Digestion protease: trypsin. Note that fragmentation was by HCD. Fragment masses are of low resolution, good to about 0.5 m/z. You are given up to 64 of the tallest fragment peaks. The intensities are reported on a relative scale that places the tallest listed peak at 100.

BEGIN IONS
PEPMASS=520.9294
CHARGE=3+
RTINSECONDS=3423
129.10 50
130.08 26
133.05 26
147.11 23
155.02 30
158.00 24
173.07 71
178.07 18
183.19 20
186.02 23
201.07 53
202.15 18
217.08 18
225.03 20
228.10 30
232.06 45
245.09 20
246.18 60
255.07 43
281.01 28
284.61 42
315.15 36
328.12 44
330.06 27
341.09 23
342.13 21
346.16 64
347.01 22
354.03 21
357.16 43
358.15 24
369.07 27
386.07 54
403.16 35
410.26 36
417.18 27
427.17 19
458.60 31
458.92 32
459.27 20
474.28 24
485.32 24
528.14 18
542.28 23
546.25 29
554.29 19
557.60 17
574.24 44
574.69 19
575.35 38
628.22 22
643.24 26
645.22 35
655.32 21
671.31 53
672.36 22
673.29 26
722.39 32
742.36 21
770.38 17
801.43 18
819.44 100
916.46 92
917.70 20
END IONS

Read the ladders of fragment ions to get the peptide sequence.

Precursor record: m/z 520.9294 | charge 3+ | neutral mass 1559.766 Da.

y series, C-terminal end first, starting from the mass of water plus a proton (19.018):
y1 147.11: +128.09 = K/Q
y2 246.18: +99.07 = V
y4 474.28: +228.10 = a gap consistent with D + L/I, or E + V, or M + P, or N + N
y5 575.35: +101.07 = T
y6 722.39: +147.04 = F
y7 819.44: +97.05 = P
y8 916.46: +97.02 = P
What remains between the final y ion and the whole peptide (MH+)? 644.31 = residues not identified by this step

From the N-terminus, the b series, with one proton (1.007) as its origin:
b2 201.07: +200.06 = a gap consistent with A + E, or L/I + S, or T + V
b3 315.15: +114.08 = N
b4 386.07: +70.92 = A
b5 546.25: +160.18 = C(+57.02)
b6 645.22: +98.97 = V
b7 742.36: +97.14 = P

Partial sequence: {200.06}NAC[Carbamidomethyl]VPPFT{228.10}V(K/Q).

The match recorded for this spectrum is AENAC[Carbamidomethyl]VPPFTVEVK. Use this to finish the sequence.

200.06 = AE (calculated 200.080)
228.10 = VE (calculated 228.111)
Total: 1559.765 Da calculated, 1559.766 Da from the precursor.

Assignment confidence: 0.99
What each peak is: [(147.11, "y1"), (246.18, "y2"), (474.28, "y4"), (575.35, "y5"), (722.39, "y6"), (819.44, "y7"), (410.26, "y7^2"), (916.46, "y8"), (458.92, "y8^2"), (201.07, "b2"), (315.15, "b3"), (386.07, "b4"), (546.25, "b5"), (645.22, "b6"), (742.36, "b7"), (129.10, "y1-H2O"), (801.43, "y7-H2O"), (369.07, "b4-NH3"), (528.14, "b5-H2O"), (628.22, "b6-NH3"), (173.07, "a2")]